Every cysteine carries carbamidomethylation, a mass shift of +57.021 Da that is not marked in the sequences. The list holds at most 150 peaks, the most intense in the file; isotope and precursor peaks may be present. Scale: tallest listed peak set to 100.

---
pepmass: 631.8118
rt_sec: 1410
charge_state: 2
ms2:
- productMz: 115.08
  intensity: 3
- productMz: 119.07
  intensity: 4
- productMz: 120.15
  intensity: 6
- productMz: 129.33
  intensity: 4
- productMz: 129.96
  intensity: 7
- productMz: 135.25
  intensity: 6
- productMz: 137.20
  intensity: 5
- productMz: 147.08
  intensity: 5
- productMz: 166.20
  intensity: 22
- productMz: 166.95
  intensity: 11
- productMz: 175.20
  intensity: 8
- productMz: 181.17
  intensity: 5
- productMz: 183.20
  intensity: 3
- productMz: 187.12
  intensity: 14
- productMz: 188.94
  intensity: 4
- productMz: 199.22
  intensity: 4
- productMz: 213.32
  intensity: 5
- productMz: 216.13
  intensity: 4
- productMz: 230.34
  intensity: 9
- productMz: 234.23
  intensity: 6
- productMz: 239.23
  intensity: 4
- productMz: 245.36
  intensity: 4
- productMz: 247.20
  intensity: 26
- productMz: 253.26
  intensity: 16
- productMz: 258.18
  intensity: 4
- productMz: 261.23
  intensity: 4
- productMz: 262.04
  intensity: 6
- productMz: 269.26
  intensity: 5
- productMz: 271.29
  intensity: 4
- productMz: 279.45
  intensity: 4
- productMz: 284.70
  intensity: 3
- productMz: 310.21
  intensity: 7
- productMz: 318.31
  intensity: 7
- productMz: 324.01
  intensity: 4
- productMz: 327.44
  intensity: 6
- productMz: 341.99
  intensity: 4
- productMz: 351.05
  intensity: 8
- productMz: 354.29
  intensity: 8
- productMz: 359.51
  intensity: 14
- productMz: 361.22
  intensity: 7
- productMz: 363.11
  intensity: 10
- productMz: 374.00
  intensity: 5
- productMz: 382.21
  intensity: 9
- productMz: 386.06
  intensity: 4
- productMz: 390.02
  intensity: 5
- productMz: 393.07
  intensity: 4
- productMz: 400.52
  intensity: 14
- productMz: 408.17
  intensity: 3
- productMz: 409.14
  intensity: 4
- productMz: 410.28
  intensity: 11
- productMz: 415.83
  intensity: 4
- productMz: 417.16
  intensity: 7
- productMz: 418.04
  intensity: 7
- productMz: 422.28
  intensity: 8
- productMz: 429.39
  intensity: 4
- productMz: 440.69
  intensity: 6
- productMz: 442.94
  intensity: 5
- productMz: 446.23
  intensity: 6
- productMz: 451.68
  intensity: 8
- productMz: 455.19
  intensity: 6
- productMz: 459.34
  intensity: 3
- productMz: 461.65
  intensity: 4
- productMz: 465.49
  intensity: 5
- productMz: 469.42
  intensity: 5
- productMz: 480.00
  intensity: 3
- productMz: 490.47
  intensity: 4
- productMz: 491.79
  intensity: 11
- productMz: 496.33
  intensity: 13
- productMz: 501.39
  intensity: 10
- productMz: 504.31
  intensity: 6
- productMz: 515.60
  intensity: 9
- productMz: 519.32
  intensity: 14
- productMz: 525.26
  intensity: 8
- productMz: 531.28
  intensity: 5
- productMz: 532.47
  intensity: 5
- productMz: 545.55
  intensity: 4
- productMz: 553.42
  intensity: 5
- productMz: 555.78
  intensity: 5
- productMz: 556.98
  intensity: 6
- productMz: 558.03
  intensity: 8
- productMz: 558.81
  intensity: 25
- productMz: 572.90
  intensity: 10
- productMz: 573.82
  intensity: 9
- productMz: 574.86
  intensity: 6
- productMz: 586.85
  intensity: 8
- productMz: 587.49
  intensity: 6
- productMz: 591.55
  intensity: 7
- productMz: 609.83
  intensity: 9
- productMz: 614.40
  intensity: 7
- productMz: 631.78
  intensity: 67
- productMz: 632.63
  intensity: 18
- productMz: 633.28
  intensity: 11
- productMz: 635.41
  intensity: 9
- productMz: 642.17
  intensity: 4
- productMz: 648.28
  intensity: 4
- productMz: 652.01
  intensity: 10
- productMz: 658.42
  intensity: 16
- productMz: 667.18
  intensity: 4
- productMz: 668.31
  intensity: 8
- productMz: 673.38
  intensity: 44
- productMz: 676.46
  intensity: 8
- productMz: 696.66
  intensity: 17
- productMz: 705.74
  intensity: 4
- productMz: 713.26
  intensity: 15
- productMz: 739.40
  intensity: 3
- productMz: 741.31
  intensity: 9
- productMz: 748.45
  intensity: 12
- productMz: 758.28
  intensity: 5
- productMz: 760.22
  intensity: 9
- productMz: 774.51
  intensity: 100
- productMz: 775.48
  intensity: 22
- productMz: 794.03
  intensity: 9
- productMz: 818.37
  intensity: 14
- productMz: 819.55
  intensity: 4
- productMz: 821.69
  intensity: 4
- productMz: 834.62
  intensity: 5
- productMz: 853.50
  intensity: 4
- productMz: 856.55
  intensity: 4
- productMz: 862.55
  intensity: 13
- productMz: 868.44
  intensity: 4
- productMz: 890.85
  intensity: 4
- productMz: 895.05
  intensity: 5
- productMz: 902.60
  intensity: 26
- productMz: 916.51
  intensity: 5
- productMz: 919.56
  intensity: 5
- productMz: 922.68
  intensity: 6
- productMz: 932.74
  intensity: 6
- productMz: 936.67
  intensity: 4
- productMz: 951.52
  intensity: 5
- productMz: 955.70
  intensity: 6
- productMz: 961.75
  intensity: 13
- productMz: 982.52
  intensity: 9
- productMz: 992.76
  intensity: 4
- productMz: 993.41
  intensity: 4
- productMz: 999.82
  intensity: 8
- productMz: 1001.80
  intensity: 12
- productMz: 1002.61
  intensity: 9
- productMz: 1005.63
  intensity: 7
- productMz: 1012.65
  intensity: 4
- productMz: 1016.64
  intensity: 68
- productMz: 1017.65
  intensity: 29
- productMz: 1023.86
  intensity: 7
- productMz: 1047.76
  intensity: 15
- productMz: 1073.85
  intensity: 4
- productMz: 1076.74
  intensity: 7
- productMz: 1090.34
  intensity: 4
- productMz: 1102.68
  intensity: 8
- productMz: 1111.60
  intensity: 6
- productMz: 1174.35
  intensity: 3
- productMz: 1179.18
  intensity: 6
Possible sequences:
#1 VM[Oxidation]NQTGGAEIAR	confident, 99%
Chemical formula: C50H87N17O19S
Theoretical neutral mass: 1261.6085 Da
Precursor mass error: +0.4 ppm
Intensity explained: 21%
Bond coverage: 6 of 11
Peak assignments: 774.51 (y8), 1016.64 (y10), 673.38 (y7), 247.20 (b2), 902.60 (y9), 359.51 (y3), 175.20 (y1), 361.22 (b3)

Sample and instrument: Protein digestion was performed with trypsin. Peptide fragmentation: HCD. The fragment scans are low resolution (about ±0.5 m/z).